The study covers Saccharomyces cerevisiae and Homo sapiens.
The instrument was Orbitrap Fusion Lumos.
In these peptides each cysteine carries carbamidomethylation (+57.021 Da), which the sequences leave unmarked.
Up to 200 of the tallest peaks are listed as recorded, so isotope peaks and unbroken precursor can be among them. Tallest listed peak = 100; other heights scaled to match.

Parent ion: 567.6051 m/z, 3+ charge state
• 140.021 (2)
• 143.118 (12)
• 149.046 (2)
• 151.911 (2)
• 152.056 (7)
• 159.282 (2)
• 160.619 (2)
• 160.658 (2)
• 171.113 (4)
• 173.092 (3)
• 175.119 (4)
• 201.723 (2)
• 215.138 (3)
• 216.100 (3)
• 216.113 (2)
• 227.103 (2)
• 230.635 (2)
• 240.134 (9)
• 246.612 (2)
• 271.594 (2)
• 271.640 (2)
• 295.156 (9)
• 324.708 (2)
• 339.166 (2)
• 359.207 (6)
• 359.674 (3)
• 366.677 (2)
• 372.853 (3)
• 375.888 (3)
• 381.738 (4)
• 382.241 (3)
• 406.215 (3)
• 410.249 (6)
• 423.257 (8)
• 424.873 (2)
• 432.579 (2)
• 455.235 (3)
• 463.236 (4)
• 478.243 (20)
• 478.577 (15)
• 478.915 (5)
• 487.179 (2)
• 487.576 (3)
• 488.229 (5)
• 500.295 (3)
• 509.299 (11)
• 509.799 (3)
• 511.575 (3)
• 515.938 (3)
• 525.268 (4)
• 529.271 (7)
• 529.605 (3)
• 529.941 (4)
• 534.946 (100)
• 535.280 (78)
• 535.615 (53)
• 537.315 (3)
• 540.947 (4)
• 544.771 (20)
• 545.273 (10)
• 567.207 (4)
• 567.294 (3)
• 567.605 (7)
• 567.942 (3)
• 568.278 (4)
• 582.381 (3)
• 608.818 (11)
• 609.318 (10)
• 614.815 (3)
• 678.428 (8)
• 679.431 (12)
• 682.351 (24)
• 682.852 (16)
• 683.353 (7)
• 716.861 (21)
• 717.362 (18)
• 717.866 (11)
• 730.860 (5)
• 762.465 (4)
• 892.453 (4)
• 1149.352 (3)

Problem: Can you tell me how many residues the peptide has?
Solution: Length: 13 residues.

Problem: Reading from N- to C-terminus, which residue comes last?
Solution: Arginine, R.

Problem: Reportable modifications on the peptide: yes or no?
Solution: Modified: yes (phosphorylation on S3).

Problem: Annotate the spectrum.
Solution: y1 at 175.119, y3^2 at 230.635, y4^2 at 295.156, y5^2 at 359.674, y7^2 at 488.229, y8^2 at 544.771, y9^2 at 608.818, y10^2 at 682.351, y10^3 at 455.235, b2 at 171.113, y11-H3PO4^2 at 716.861, b3-H3PO4 at 240.134, a2 at 143.118, prec-H3PO4^3 at 534.946, prec^3 at 567.605, prec-H3PO4^3 isotope at 535.280, prec-H3PO4^3 2nd isotope at 535.615, y8^2 isotope at 545.273, prec^3 isotope at 567.942, prec^3 2nd isotope at 568.278, y9^2 isotope at 609.318, y10^2 isotope at 682.852, y10^2 2nd isotope at 683.353, y11-H3PO4^2 isotope at 717.362, y11-H3PO4^2 2nd isotope at 717.866

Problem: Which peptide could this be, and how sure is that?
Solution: {"GIS(+79.97)FKLQEEERER": "99%"}